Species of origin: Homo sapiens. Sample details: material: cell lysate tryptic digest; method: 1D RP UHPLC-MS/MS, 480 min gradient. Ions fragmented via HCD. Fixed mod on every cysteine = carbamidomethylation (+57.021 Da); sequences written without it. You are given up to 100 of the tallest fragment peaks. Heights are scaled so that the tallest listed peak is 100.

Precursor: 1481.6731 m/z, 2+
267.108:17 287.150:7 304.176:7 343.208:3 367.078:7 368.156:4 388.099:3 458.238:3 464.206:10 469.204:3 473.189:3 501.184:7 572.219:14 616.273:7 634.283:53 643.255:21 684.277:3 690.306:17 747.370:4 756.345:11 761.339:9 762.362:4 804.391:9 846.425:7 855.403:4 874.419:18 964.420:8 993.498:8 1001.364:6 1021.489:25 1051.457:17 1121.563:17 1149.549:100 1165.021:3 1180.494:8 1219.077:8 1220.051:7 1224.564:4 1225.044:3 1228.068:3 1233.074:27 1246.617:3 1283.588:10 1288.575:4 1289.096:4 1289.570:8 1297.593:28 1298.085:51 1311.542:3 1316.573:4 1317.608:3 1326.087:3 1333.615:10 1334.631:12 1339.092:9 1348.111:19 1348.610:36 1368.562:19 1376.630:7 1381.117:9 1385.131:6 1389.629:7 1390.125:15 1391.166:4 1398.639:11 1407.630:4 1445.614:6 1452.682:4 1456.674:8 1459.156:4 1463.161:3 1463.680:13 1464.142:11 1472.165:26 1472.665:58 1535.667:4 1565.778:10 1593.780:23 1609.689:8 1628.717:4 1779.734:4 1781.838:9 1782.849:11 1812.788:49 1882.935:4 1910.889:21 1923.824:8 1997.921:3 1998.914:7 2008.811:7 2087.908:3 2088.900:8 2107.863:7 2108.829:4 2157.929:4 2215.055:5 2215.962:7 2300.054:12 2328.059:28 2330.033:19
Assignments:
m/z 634.283: y5
m/z 747.370: y6 +I
m/z 804.391: y7 +G
m/z 964.420: y8 +C
m/z 1051.457: y9 +S
m/z 1180.494: y10 +E
m/z 1311.542: y11 +M
m/z 1368.562: y12 +G
m/z 1628.717: y14 +FL
m/z 1812.788: y16 +PS
m/z 2087.908: y18 +FQ
m/z 1407.630: y24^2+
m/z 304.176: b2 +FR
m/z 464.206: b3 +C
m/z 690.306: b5 +PE
m/z 761.339: b6 +A
m/z 874.419: b7 +L
m/z 1021.489: b8 +F
m/z 1149.549: b9 +Q
m/z 1246.617: b10 +P
m/z 1333.615: b11 +S
m/z 1593.780: b13 +FL
m/z 1781.838: b15 +GM
m/z 1910.889: b16 +E
m/z 1997.921: b17 +S
m/z 2157.929: b18 +C
m/z 2328.059: b20 +GI
m/z 1233.074: b21^2+ +H
m/z 1297.593: b22^2+ +E
m/z 1348.111: b23^2+ +T
m/z 1398.639: b24^2+ +T
m/z 616.273: y5-H2O
m/z 1923.824: y17-NH3
m/z 287.150: b2-NH3
m/z 1463.680: b12-NH3
m/z 1224.564: b21-NH3^2+
m/z 1288.575: b22-H2O^2+
m/z 1289.096: b22-NH3^2+
m/z 1339.092: b23-H2O^2+
m/z 1389.629: b24-H2O^2+
m/z 1390.125: b24-NH3^2+
m/z 846.425: a7
m/z 993.498: a8
m/z 2300.054: a20
m/z 1472.165: precursor-H2O^2+
m/z 1472.665: precursor-NH3^2+
m/z 267.108: internal HE
m/z 368.156: internal HET
m/z 469.204: internal HETT
m/z 1298.085: b22^2+ isotope
m/z 1348.610: b23^2+ isotope
m/z 1782.849: b15 isotope
m/z 1998.914: b17 isotope
m/z 2088.900: y18 isotope
Top hit: FRCPEALFQPSFLGMESCGIHETTF as its M+1 isotope
Posterior probability: 0.90
Modifications: only the fixed ones; Formula: C132H193N33O39S3; Share of listed intensity explained: 74%; Neutral mass: 2961.332 Da (M+1 peak); Order not shown by the fragments: P4-E5, F12-L13